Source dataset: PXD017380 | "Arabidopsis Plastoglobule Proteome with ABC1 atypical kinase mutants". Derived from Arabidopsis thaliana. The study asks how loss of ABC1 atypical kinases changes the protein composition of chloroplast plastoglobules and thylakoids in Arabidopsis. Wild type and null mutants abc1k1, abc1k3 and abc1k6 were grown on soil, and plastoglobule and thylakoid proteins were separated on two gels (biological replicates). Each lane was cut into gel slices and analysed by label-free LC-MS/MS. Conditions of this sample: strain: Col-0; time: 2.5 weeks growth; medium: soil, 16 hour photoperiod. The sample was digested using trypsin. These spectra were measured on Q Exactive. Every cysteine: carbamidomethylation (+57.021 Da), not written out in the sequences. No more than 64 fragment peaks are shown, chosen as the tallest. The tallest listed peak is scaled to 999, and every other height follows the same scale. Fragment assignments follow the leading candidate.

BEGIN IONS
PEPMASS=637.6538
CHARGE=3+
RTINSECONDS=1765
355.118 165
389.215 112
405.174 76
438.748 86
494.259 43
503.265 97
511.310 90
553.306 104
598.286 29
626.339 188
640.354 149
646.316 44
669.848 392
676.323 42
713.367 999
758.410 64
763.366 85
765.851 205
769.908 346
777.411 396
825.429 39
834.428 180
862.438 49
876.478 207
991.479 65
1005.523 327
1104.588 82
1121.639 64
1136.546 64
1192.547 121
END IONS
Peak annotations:
511.31,y4
640.35,y5
777.41,y6
389.22,y6++
876.48,y7
438.75,y7++
1005.52,y8
503.27,y8++
1104.59,y9
626.34,y10++
669.85,y11++
713.37,y12++
769.91,y13++
834.43,y14++
494.26,y8-H2O++
825.43,y14-H2O++
Putative peptide: ENELSSFVEVHEAHKR
Probability correct: 99%
Monoisotopic mass: 1909.9282 Da; Backbone bonds with an ion: 11 of 15; Stretches of unproven order: E1-N2, A13-R16